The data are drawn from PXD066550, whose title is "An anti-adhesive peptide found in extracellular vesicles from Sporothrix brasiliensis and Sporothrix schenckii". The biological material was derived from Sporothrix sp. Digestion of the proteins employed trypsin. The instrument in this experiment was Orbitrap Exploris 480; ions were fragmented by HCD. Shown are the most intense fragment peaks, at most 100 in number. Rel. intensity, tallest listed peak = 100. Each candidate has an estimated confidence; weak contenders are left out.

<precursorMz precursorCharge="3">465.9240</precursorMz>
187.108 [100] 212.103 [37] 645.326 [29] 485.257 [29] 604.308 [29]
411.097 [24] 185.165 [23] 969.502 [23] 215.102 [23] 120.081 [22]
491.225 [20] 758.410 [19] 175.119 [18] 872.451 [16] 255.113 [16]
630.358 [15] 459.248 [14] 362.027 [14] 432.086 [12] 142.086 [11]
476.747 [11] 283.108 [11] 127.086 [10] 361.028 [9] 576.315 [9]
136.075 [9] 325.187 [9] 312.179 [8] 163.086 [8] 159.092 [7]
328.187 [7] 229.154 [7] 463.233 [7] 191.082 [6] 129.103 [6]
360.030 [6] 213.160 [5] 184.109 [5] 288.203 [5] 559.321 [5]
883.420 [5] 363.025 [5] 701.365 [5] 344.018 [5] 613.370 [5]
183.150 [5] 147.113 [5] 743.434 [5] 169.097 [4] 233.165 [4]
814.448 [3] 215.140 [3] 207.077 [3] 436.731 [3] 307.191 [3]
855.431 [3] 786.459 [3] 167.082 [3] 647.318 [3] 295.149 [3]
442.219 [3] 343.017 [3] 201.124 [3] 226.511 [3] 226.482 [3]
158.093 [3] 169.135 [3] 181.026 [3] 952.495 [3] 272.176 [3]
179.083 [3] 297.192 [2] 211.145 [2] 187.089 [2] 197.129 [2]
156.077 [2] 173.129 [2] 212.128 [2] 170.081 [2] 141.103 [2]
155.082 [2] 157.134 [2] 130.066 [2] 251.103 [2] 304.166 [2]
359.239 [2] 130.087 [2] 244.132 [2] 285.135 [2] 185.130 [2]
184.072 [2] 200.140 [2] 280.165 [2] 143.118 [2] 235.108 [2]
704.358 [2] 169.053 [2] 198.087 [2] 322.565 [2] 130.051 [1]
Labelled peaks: 175.119 [y1 +R]; 312.179 [y2 +H]; 459.248 [y3 +F]; 645.326 [y4 +W]; 758.410 [y5 +I]; 872.451 [y6 +N]; 436.731 [y6 2+]; 969.502 [y7 +P]; 485.257 [y7 2+]; 215.102 [b2 +DV]; 328.187 [b3 +L]; 158.093 [y1-NH3]; 295.149 [y2-NH3]; 442.219 [y3-NH3]; 855.431 [y6-NH3]; 476.747 [y7-NH3 2+]; 187.108 [a2]; 169.135 [VP-CO internal]; 184.109 [PN-CO internal]; 185.165 [VL-CO internal]; 197.129 [VP internal]; 212.103 [PN internal]; 213.160 [VL internal]; 285.135 [FH internal]; 325.187 [PNI internal]; 120.081 [imm. F]; 159.092 [imm. W]
Best match: DVLVPNIWFHR, firm
Modifications: none
Monoisotopic mass: 1394.7459 Da
Error: +3.1 ppm
Cleavages seen: 9 of 10
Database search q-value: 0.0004